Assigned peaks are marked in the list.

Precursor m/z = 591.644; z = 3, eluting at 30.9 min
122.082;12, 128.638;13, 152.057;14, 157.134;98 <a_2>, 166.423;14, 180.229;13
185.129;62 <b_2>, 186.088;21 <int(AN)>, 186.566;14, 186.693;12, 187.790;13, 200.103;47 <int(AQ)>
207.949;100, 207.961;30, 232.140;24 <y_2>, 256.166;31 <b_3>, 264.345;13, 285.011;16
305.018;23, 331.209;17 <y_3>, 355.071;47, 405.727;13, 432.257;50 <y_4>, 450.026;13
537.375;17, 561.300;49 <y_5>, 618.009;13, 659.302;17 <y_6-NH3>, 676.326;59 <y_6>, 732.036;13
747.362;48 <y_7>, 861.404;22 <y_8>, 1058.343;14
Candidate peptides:
#1 AIAQVGTISANADETVGR	99%
PTMs: none
Theoretical neutral mass: 1771.9064 Da
Share of listed intensity explained: 57%
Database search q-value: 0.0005

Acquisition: The sample was digested using trypsin. Instrument: Q Exactive HF, HCD.